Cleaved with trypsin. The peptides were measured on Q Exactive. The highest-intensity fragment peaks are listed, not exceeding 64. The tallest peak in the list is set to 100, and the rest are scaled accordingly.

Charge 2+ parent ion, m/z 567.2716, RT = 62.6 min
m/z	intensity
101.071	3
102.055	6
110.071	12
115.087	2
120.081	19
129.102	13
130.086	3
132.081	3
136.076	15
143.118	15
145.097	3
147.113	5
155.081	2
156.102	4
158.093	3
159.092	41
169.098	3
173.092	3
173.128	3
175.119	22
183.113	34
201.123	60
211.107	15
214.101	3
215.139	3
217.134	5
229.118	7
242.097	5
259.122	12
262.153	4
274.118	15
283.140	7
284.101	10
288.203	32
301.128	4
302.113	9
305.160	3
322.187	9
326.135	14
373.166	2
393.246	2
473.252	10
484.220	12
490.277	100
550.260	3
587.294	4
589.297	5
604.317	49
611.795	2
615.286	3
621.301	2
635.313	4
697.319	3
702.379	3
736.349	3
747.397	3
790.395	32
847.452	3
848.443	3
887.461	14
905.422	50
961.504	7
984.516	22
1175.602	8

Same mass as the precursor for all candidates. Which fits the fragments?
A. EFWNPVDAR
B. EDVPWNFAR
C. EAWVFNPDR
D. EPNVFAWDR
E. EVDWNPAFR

Answer: E

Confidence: 99%
Marked peaks:
ion	m/z
y4	490.277
a2	201.123
y7	905.422
y5	604.317
immonium W	159.092
y6	790.395
y1	175.119
immonium F	120.081
b2-H2O	211.107
int. DW-CO	274.118
b3-H2O	326.135
y4-NH3	473.252
int. DW	302.113
y2	322.187
b2	229.118
int. NPA	283.140
a1	102.055
int. WN	301.128
y5-NH3	587.294
y1-NH3	158.093
y2-NH3	305.160
int. PA	169.098